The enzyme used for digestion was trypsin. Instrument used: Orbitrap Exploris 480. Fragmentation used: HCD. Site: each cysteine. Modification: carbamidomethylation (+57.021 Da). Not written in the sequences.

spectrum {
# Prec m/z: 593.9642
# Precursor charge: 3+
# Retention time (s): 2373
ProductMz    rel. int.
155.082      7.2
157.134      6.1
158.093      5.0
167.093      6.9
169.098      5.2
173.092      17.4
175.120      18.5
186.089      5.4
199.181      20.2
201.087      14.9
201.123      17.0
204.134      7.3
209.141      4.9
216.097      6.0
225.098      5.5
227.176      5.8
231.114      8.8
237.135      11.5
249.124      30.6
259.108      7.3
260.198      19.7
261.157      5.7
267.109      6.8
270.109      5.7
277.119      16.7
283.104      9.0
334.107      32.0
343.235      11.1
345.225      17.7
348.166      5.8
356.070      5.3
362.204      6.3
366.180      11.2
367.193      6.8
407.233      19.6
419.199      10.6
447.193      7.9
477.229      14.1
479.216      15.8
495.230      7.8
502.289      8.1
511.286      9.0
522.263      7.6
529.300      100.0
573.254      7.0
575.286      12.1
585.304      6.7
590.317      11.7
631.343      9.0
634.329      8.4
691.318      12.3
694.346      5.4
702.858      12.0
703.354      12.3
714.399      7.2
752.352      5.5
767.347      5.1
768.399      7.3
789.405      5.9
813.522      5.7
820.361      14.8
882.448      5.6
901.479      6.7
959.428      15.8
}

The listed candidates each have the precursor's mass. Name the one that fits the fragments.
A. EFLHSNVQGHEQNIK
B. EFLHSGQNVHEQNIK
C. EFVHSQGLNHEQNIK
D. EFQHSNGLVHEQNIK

(C)
Match counts for b and y ions: 6 for A, 6 for B, 9 for C and 6 for D.

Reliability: very strong, 99%
Interpreted peaks:
  260.20 y2
  502.29 y4
  631.34 y5
  768.40 y6
  882.45 y7
  634.33 y11²⁺
  702.86 y12²⁺
  277.12 b2
  575.29 b10²⁺
  694.35 y12-NH3²⁺
  259.11 b2-H2O
  495.23 b4-H2O
  767.35 b7-H2O
  249.12 a2
  703.35 y12²⁺ isotope